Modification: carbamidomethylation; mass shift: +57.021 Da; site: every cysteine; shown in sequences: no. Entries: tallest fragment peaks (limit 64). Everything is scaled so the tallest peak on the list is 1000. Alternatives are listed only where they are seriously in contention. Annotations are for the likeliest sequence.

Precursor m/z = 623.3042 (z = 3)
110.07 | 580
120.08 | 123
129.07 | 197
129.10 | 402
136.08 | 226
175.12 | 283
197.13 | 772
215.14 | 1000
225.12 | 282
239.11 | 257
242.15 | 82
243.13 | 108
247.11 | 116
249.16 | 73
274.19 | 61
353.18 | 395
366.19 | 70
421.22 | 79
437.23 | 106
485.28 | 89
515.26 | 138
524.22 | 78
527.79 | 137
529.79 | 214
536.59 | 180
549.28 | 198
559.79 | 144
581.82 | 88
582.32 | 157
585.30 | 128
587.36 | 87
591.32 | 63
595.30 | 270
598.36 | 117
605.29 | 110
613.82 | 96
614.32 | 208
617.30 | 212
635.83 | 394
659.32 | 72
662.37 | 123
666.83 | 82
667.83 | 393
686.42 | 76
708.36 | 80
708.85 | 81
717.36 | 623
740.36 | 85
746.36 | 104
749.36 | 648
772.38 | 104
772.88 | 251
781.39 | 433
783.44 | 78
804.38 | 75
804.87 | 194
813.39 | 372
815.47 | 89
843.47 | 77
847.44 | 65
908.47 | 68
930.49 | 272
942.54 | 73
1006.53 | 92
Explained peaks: {"136.08": "imm. Y", "175.12": "y1", "215.14": "a2", "225.12": "b2-H2O", "243.13": "b2", "274.19": "y2", "353.18": "b3-H2O", "421.22": "y3", "485.28": "y4-CH4SO", "527.79": "y9-CH4SO++", "549.28": "y4", "559.79": "y9++", "585.30": "y10-CH4SO++", "598.36": "y5-CH4SO", "617.30": "y10++", "635.83": "y11-CH4SO++", "659.32": "y11-NH3++", "662.37": "y5", "667.83": "y11++", "717.36": "y12-CH4SO++", "740.36": "y12-H2O++", "749.36": "y12++", "781.39": "y13-CH4SO++", "783.44": "y7-CH4SO", "804.38": "y13-H2O++", "804.87": "y13-NH3++", "813.39": "y13++", "847.44": "y7"}
Assignment: EIQYTDRDGQLQM[+15.9949]VR
Reliability: 0.99
Other contenders: none found
PTMs: oxidation on M13
Elemental formula: C77H126N24O28S
Precursor error: +0.7 ppm
Explained intensity: 54%
Organism: Homo sapiens
Measured neutral mass: 1866.891 Da
Stretches of unproven order: E1-I2, R7-D8, G9-Q10

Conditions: The origin of the sample is Homo sapiens. Sample details: material: urine; clinical group: healthy; extract: protein fraction (ultrafiltration retentate, digested); fraction: fraction 6; method: LC-MS/MS, Q Exactive. Dissociation method: HCD.